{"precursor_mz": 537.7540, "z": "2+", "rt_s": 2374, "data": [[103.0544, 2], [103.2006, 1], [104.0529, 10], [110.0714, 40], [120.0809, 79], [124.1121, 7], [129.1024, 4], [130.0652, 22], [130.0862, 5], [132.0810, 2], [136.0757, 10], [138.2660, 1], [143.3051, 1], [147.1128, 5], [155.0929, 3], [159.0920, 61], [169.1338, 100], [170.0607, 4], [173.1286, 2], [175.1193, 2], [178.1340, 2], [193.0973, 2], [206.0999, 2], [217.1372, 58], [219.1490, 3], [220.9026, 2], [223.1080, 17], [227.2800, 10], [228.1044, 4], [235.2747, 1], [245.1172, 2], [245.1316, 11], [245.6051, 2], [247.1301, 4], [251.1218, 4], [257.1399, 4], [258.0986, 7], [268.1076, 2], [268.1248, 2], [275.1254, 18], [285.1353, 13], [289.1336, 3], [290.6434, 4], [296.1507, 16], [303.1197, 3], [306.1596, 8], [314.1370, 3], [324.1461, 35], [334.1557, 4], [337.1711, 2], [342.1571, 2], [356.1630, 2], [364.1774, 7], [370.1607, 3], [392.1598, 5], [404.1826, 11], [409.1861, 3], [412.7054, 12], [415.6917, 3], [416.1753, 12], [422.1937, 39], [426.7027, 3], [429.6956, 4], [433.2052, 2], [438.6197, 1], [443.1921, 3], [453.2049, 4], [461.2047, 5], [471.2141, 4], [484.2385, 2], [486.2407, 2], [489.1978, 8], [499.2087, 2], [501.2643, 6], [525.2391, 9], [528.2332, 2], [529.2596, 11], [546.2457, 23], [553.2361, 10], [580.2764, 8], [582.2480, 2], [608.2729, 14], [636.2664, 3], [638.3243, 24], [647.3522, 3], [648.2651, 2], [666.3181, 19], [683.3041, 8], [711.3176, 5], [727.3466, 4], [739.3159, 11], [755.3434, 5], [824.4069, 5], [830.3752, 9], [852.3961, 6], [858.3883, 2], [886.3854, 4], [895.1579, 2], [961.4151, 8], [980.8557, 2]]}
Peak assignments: immonium M = 104.0529, immonium H = 110.0714, immonium F = 120.0809, immonium W = 159.0920, a2 = 217.1372, y2 = 223.1080, b2 = 245.1316, y5^2 = 342.1571, y3 = 409.1861, y6^2 = 415.6917, internal MFH = 416.1753, internal FHH = 422.1937, b6^2 = 426.7027, internal HHW = 461.2047, internal HWF = 471.2141, a4 = 501.2643, y4-H2O = 528.2332, b4 = 529.2596, y4 = 546.2457, internal MFHH = 553.2361, internal FHHW = 608.2729, a5 = 638.3243, b5 = 666.3181, y5 = 683.3041, a6 = 824.4069, y6 = 830.3752, b6 = 852.3961, y7 = 961.4151
Peptide matches:
1) LMFHHWFG - very strong
Intensity explained: 52%
Bond coverage: 6 of 7
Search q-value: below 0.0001
Stretches of unproven order: F7-G8

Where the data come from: Digestion was done with trypsin. Fragmentation was carried out by HCD.